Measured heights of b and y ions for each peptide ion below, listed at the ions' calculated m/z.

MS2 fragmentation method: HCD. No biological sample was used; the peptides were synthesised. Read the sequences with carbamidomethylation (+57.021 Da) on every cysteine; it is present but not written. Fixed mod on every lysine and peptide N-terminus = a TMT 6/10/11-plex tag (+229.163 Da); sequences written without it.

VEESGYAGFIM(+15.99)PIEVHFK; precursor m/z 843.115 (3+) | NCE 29
329.2386	100	b1
330.7052	220	y3^2
376.2757	470	y1
380.2394	100	y4^2
444.7607	100	y5^2
458.2812	40	b2
501.3027	40	y6^2
523.3442	539	y2
549.8291	559	y7^2
587.3238	60	b3
623.3468	170	y8^2
660.4031	649	y3
674.3558	70	b4
679.8888	50	y9^2
731.3773	170	b5
759.4715	320	y4
888.5141	370	y5
894.4406	340	b6
965.4777	320	b7
971.0107	30	y15^2
1001.5981	140	y6
1003.0005	40	b16^2
1022.4992	939	b8
1098.6509	999	y7
1169.5676	789	b9
1245.6863	140	y8
1282.6517	400	b10
1429.6871	320	b11
1768.8665	40	b14

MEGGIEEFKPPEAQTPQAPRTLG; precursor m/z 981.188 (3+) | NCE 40
361.2107	400	b1
490.2533	500	b2
543.3250	380	y5
547.2748	190	b3
604.2962	460	b4
614.3621	190	y6
717.3802	430	b5
731.8860	90	y14^2
740.3995	689	b9^2
742.4206	70	y7
788.9259	90	b10^2
839.4734	539	y8
846.4229	480	b6
901.9736	150	b12^2
937.4921	100	b13^2
940.5211	150	y9
975.4655	599	b7
1001.5214	110	b14^2
1068.5796	160	y10
1122.5339	290	b8
1268.6593	90	y12
1365.7122	290	y13
1462.7649	999	y14

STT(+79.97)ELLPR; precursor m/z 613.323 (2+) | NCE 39
175.1190	639	y1
272.1717	999	y2
317.2022	300	b1
385.2558	330	y3
418.2499	150	b2
498.3398	599	y4
627.3824	270	y5
728.3065	80	b4
841.3906	100	b5

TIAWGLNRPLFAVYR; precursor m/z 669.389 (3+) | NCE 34
175.1190	799	y1
331.2179	230	b1
338.1823	70	y2
433.2502	120	y7^2
437.2507	50	y3
444.3019	190	b2
508.2878	100	y4
511.3007	30	y8^2
515.3391	360	b3
568.3222	60	y9^2
571.3376	729	b8^2
624.8642	30	y10^2
653.3749	100	y11^2
676.4060	190	b10^2
701.4184	220	b4
746.4146	100	y12^2
749.9402	250	b11^2
758.4398	470	b5
768.4403	100	y6
781.9332	230	y13^2
785.4588	809	b12^2
834.9930	819	b13^2
838.4752	290	y14^2
865.4930	999	y7
871.5239	190	b6
916.5247	350	b14^2
985.5668	80	b7

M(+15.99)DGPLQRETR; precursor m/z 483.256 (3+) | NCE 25
175.1190	30	y1
276.1666	270	y2
405.2092	10	y3
478.7672	999	y8^2
492.2325	300	b2
522.2789	10	b7^2
536.2807	20	y9^2
549.2540	50	b3
586.8002	310	b8^2
637.3240	30	b9^2
759.3909	10	b5

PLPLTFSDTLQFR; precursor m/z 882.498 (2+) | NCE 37
175.1190	310	y1
322.1874	70	y2
327.2230	100	b1
440.3070	999	b2
450.2459	40	y3
537.3598	30	b3
563.3300	60	y4
650.4438	150	b4
664.3777	659	y5
751.4915	120	b5
779.4046	30	y6
866.4366	50	y7
898.5599	50	b6
985.5920	20	b7
1013.5051	50	y8
1100.6189	120	b8
1114.5527	60	y9
1201.6666	40	b9
1227.6368	30	y10
1314.7506	20	b10
1324.6896	280	y11
1437.7737	20	y12
1589.8777	60	b12

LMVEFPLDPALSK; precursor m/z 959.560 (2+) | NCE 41
343.2543	979	b1
376.2757	330	y1
463.3078	450	y2
474.2948	999	b2
573.3632	460	b3
576.3918	210	y3
647.4290	70	y4
702.4058	769	b4
744.4817	869	y5
849.4742	200	b5
859.5087	50	y6
946.5269	20	b6
972.5927	10	y7
1059.6110	20	b7
1069.6455	70	y8
1174.6379	80	b8
1216.7139	10	y9

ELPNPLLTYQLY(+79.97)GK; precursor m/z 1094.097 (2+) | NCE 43
359.2128	999	b1
376.2757	100	y1
433.2972	190	y2
472.2969	420	b2
569.3496	50	b3
676.3268	90	y3
683.3926	190	b4
780.4453	30	b5
789.4109	70	y4
893.5294	40	b6
1006.6135	20	b7
1080.5328	30	y6
1181.5806	30	y7